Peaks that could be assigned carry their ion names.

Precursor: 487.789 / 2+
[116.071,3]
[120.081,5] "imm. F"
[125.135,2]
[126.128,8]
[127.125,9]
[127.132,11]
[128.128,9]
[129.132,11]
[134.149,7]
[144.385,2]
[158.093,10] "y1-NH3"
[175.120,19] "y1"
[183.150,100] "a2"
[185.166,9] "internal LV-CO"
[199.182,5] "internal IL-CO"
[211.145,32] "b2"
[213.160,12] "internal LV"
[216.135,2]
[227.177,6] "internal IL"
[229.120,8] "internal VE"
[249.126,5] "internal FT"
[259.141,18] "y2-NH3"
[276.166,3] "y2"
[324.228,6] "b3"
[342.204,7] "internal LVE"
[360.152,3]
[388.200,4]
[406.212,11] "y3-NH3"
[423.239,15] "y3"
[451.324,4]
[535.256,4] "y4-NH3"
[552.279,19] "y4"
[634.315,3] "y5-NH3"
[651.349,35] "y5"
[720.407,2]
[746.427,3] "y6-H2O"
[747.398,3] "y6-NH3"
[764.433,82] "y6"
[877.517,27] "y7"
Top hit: PILVEFTR
Match confidence: 99%
Not ruled out: none close
Mods: none; Molecular formula: C46H75N11O12; Theoretical neutral mass: 973.5597 Da; Intensity explained: 85%; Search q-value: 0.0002; From protein: Hypoxia up-regulated protein 1 (Hyou1, Q9JKR6); Organism: Mus musculus; Neutral mass: 973.563 Da; Residues whose order the peaks leave open: none

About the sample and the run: The origin of the sample is Mus musculus. Conditions of this sample: material: medial prefrontal cortex. Protease used: trypsin. Spectra were acquired on Orbitrap Fusion Lumos.